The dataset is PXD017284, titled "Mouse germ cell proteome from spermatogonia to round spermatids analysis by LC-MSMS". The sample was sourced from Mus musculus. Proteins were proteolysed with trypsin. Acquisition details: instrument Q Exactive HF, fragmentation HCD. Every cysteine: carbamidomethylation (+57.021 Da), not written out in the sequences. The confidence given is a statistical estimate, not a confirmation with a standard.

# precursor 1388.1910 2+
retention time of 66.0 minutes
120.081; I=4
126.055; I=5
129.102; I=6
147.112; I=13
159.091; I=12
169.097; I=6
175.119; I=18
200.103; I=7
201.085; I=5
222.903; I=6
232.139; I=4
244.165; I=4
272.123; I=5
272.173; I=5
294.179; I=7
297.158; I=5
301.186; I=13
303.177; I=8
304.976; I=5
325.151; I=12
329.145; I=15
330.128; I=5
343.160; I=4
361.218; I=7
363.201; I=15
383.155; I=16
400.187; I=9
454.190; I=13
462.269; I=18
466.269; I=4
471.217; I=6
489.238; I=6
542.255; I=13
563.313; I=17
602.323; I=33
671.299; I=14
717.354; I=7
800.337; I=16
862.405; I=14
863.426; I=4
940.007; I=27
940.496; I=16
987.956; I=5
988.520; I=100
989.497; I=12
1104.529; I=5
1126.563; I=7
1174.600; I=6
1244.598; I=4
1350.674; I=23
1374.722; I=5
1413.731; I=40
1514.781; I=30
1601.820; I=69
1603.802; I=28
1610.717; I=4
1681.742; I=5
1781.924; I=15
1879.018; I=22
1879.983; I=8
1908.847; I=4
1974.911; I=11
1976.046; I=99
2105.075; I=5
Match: AQEAAAEEPPPAVTPAASVSALDLGEQR, probability 0.99
Molecular formula: C118H191N33O44
Theoretical neutral mass: 2774.3723 Da
Precursor mass error: -1.7 ppm
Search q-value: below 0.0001
Protein's organism: Mus musculus
Precursor neutral mass: 2774.367 Da
Fragment annotation:
120.081; I=4 = ?
126.055; I=5 = ?
129.102; I=6 = ?
147.112; I=13 = ?
159.091; I=12 = ?
169.097; I=6 = int. PA
175.119; I=18 = y1
200.103; I=7 = b2
201.085; I=5 = int. EA
222.903; I=6 = ?
232.139; I=4 = ?
244.165; I=4 = ?
272.123; I=5 = int. EAA
272.173; I=5 = ?
294.179; I=7 = ?
297.158; I=5 = ?
301.186; I=13 = ?
303.177; I=8 = y2
304.976; I=5 = ?
325.151; I=12 = ?
329.145; I=15 = b3
330.128; I=5 = int. AEE
343.160; I=4 = int. EAAA
361.218; I=7 = ?
363.201; I=15 = int. PPPA
383.155; I=16 = b4-17
400.187; I=9 = b4
454.190; I=13 = b5-17
462.269; I=18 = int. PPPAV
466.269; I=4 = ?
471.217; I=6 = b5
489.238; I=6 = y4
542.255; I=13 = b6
563.313; I=17 = ?
602.323; I=33 = y5
671.299; I=14 = b7
717.354; I=7 = y6
800.337; I=16 = b8
862.405; I=14 = ?
863.426; I=4 = ?
940.007; I=27 = y19^2+
940.496; I=16 = ?
987.956; I=5 = ?
988.520; I=100 = y9
989.497; I=12 = ?
1104.529; I=5 = ?
1126.563; I=7 = ?
1174.600; I=6 = y11
1244.598; I=4 = b13-17
1350.674; I=23 = ?
1374.722; I=5 = ?
1413.731; I=40 = y14
1514.781; I=30 = y15
1601.820; I=69 = ?
1603.802; I=28 = ?
1610.717; I=4 = ?
1681.742; I=5 = ?
1781.924; I=15 = y18
1879.018; I=22 = y19
1879.983; I=8 = ?
1908.847; I=4 = ?
1974.911; I=11 = ?
1976.046; I=99 = y20
2105.075; I=5 = y21